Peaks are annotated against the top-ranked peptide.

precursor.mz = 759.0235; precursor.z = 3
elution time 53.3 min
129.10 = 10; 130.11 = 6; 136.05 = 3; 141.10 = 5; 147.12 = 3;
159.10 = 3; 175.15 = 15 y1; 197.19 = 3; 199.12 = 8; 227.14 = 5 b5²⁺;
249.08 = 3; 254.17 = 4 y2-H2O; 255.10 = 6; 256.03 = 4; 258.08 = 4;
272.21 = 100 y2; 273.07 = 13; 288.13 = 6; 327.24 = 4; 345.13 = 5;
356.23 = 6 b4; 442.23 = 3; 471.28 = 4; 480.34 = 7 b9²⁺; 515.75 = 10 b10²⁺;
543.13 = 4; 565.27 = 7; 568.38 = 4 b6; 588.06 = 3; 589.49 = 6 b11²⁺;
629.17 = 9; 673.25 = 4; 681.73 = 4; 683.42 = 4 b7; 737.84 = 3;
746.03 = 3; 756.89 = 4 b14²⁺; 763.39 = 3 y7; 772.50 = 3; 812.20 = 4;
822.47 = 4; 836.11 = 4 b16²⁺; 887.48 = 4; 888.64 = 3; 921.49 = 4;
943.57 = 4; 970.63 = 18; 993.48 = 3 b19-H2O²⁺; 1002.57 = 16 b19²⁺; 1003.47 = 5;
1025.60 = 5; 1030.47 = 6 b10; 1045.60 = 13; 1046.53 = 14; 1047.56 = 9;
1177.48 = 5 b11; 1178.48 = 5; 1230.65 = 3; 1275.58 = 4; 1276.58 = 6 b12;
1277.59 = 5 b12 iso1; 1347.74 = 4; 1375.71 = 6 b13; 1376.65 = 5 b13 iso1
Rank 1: AAGRPDDEFAFVVHGTM(ox)ADPR (prob. 99%)
Modifications: oxidation on M17
Matched intensity: 49%
Backbone bonds with an ion: 13 of 20
From protein: Alpha/beta hydrolase fold protein (MSMEI_2029, I7FAC0)
Organism: Mycolicibacterium smegmatis
Neutral mass: 2274.049 Da

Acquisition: Source species: Mycolicibacterium smegmatis. Protease: trypsin. What were the spectra measured on? Orbitrap Fusion. Low-resolution MS/MS; allow 0.5 m/z on fragment masses.